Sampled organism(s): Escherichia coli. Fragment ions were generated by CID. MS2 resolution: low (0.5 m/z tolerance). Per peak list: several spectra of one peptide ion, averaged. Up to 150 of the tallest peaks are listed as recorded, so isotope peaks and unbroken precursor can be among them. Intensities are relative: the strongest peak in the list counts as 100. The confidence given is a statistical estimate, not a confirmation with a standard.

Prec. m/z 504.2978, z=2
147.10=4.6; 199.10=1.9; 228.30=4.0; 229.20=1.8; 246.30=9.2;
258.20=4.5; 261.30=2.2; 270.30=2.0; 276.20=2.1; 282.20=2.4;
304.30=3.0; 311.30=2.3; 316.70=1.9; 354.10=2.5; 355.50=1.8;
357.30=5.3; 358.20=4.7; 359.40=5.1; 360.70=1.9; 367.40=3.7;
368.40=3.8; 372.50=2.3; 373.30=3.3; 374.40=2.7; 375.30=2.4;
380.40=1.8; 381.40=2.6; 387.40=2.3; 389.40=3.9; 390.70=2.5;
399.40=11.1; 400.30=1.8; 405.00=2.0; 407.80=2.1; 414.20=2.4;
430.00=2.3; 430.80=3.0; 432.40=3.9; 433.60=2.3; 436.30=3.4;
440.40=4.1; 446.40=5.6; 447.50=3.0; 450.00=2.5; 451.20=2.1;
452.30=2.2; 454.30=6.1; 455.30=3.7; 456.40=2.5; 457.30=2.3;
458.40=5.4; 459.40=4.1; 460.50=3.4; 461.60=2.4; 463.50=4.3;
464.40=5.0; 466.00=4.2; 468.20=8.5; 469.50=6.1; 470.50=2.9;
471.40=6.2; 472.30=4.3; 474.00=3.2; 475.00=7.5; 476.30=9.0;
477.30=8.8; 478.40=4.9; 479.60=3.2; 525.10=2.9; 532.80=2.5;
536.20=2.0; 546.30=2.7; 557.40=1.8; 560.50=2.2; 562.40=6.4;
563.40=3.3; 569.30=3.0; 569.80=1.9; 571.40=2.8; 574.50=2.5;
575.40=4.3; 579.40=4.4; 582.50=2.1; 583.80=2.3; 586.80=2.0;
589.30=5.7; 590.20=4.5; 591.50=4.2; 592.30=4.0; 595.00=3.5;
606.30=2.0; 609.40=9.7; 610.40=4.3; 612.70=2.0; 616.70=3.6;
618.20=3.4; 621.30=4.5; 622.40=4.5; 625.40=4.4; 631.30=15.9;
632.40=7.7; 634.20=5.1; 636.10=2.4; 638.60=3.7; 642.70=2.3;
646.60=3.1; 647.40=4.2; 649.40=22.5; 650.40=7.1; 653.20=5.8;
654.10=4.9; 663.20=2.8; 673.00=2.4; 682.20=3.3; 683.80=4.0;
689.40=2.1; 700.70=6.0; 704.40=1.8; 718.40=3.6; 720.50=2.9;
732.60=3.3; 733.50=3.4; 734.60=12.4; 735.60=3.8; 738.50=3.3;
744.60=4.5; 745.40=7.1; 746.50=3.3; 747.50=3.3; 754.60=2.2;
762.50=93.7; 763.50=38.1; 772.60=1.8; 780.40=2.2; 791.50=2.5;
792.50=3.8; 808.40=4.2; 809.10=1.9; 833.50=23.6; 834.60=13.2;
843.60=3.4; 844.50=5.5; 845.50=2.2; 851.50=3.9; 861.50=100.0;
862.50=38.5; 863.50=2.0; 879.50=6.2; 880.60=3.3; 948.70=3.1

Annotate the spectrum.
147.10 [y1+]; 246.30 [y2+]; 359.40 [y3+]; 446.40 [y4+]; 609.40 [y5+]; 738.50 [y6+]; 270.30 [b2+]; 399.40 [b3+]; 562.40 [b4+]; 649.40 [b5+]; 762.50 [b6+]; 861.50 [b7+]; 720.50 [y6-H2O+]; 631.30 [b5-H2O+]; 844.50 [b7-NH3+]; 833.50 [y7-H2O+ or a7+]; 400.30 [b3+ M+1]; 610.40 [y5+ M+1]; 650.40 [b5+ M+1]; 763.50 [b6+ M+1]; 845.50 [b7-NH3+ M+1]; 862.50 [b7+ M+1]

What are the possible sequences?
1. RLEYSLVK, probability 0.99

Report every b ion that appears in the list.
b2, b3, b4, b5, b6 and b7.